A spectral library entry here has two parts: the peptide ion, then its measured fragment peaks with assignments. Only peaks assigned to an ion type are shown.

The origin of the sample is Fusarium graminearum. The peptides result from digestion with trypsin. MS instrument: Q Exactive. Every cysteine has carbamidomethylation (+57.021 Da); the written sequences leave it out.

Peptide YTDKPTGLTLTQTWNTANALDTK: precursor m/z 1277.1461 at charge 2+
230.150, 70 (y2-H2O)
237.124, 141 (a2)
244.130, 730 (internal DK)
247.109, 86 (b2-H2O)
248.161, 894 (y2)
265.118, 99 (b2)
345.177, 301 (y3-H2O)
362.135, 201 (b3-H2O)
363.188, 484 (y3)
369.213, 194 (internal PTGL)
380.146, 312 (b3)
442.227, 74 (internal TDKP)
470.262, 94 (internal PTGLT)
476.273, 423 (y4)
490.231, 144 (b4-H2O)
508.244, 262 (b4)
547.312, 371 (y5)
583.350, 113 (internal PTGLTL)
605.294, 78 (b5)
661.353, 440 (y6)
706.342, 174 (b6)
732.397, 372 (y7)
833.440, 309 (y8)
839.418, 75 (y15 2+)
858.439, 146 (b8-H2O)
876.451, 395 (b8)
929.464, 126 (y9-H2O)
947.480, 494 (y9)
959.485, 113 (b9-H2O)
977.493, 228 (b9)
1015.013, 133 (y19-NH3 2+)
1023.540, 142 (y19 2+)
1030.497, 87 (b19-H2O 2+)
1039.525, 90 (b19 2+)
1072.568, 137 (b10-H2O)
1087.574, 359 (y20 2+)
1090.579, 244 (b10)
1133.565, 425 (y10)
1145.095, 152 (y21 2+)
1153.574, 109 (b21 2+)
1191.626, 156 (b11)
1217.598, 120 (y11-NH3)
1234.604, 541 (y11)
1268.141, 356 (prec-H2O 2+)
1301.695, 109 (b12-H2O)
1319.677, 224 (b12)
1345.643, 116 (y12-NH3)
1362.668, 154 (y12)
1363.671, 165 (y12 M+1)
1402.719, 101 (b13-H2O)
1463.715, 482 (y13)
1576.799, 267 (y14)
1606.824, 147 (b14)
1660.829, 142 (y15-NH3)
1677.844, 583 (y15)
1720.862, 137 (b15)
1821.900, 126 (b16)
1847.948, 266 (y17)
1892.958, 91 (b17)
1948.991, 198 (y18)
2028.044, 171 (y19-H2O)
2029.007, 96 (y19-NH3)
2046.065, 999 (y19)
2306.131, 194 (b21)
Confidence: firm

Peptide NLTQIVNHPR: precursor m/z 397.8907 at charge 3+
84.045, 155 (imm(Q-NH3))
86.097, 999 (imm(L/I))
87.056, 188 (a1)
101.072, 90 (imm(Q))
110.072, 374 (imm(H))
175.120, 166 (y1)
200.140, 880 (a2)
202.119, 29 (internal TQ-CO)
205.119, 54 (y3 2+)
207.125, 64 (internal HP-CO)
211.108, 33 (b2-NH3)
212.103, 77 (internal TQ-H2O)
214.155, 76 (internal QI-CO)
228.135, 116 (b2)
230.114, 456 (internal TQ)
235.120, 146 (internal HP)
242.151, 111 (internal QI)
252.111, 63 (internal NH)
254.161, 30 (y2-H2O)
255.146, 97 (y2-NH3)
262.139, 66 (y4 2+)
272.172, 595 (y2)
303.162, 39 (y5-NH3 2+)
311.675, 110 (y5 2+)
325.188, 56 (internal LTQ-H2O)
343.199, 66 (internal LTQ)
351.178, 41 (internal VNH)
368.219, 56 (y6 2+)
409.231, 208 (y3)
423.736, 159 (y7-NH3 2+)
482.770, 36 (y8 2+)
506.245, 128 (y4-NH3)
523.275, 428 (y4)
605.315, 77 (y5-NH3)
622.344, 648 (y5)
718.403, 50 (y6-NH3)
735.428, 561 (y6)
846.461, 63 (y7-NH3)
863.481, 44 (y7)
Confidence: firm

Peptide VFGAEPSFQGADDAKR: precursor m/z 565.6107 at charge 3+
120.081, 999 (imm(F))
175.119, 233 (y1)
219.150, 588 (a2)
247.145, 228 (b2)
258.109, 75 (internal GAE)
276.135, 144 (internal FGA)
304.167, 131 (b3)
374.252, 155 (y3)
405.176, 71 (internal FGAE)
460.219, 80 (internal PSFQ)
489.280, 169 (y4)
504.246, 83 (b5)
587.286, 41 (y5-NH3)
588.283, 73 (internal PSFQGA)
596.293, 595 (y11 2+)
604.307, 98 (y5)
651.806, 103 (y12-H2O 2+)
652.311, 104 (y12-H2O 2+ M+1)
675.345, 99 (y6)
724.847, 49 (y14 2+)
725.344, 66 (y14 2+ M+1)
732.366, 633 (y7)
842.416, 45 (y8-H2O)
843.395, 190 (y8-NH3)
860.426, 205 (y8)
1007.493, 146 (y9)
1094.525, 179 (y10)
1191.578, 340 (y11)
Confidence: firm

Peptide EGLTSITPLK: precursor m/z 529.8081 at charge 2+
74.061, 117 (imm(T))
84.045, 94 (imm(E-H2O))
84.082, 68 (imm(K-NH3))
86.097, 999 (imm(L/I))
102.056, 113 (a1)
129.103, 115 (y1-H2O)
130.087, 89 (y1-NH3)
143.118, 38 (internal GL-CO)
147.113, 260 (y1)
159.077, 36 (a2)
161.092, 43 (internal TS-CO)
169.061, 146 (b2-H2O)
171.078, 50 (internal TS-H2O)
171.114, 32 (internal GL)
173.129, 27 (internal SI-CO)
183.150, 88 (internal PL-CO)
187.072, 267 (b2)
187.145, 91 (internal LT-CO)
189.087, 37 (internal TS)
197.129, 33 (internal LT-H2O)
199.108, 21 (internal TP)
201.124, 24 (internal SI)
211.145, 76 (internal PL)
215.140, 103 (internal LT)
242.188, 19 (y2-H2O)
260.198, 91 (y2)
272.161, 38 (a3)
282.146, 87 (b3-H2O)
284.161, 31 (internal LTS-H2O)
294.181, 20 (internal ITP-H2O)
300.156, 40 (b3)
302.171, 38 (internal LTS)
312.193, 39 (internal ITP)
339.241, 47 (y3-H2O)
357.250, 802 (y3)
380.236, 19 (y7 2+)
383.193, 181 (b4-H2O)
403.221, 22 (internal TSIT)
440.287, 41 (y4-H2O)
456.281, 31 (y9-H2O 2+)
458.299, 312 (y4)
470.226, 15 (b5-H2O)
571.384, 134 (y5)
640.403, 25 (y6-H2O)
658.415, 436 (y6)
684.356, 17 (b7-H2O)
741.451, 29 (y7-H2O)
759.463, 365 (y7)
872.543, 36 (y8)
929.572, 33 (y9)
Confidence: firm

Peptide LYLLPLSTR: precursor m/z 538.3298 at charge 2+
86.097, 529 (imm(L/I))
112.087, 14 (imm(R-NH3))
136.076, 500 (imm(Y))
158.093, 17 (y1-NH3)
173.129, 12 (internal LS-CO)
175.120, 100 (y1)
183.150, 59 (internal LP-CO)
199.181, 56 (internal LL-CO)
201.125, 11 (internal LS)
211.145, 42 (internal LP)
227.176, 30 (internal LL)
249.160, 684 (a2)
276.167, 12 (y2)
277.155, 797 (b2)
287.172, 106 (y5 2+)
298.177, 17 (internal PLS)
346.172, 31 (y3-NH3)
363.200, 45 (y3)
390.240, 184 (b3)
476.284, 33 (y4)
555.327, 28 (y5-H2O)
556.311, 75 (y5-NH3)
573.337, 999 (y5)
668.410, 13 (y6-H2O)
669.401, 16 (y6-NH3)
686.422, 292 (y6)
781.498, 11 (y7-H2O)
799.507, 510 (y7)
962.571, 71 (y8)
Confidence: firm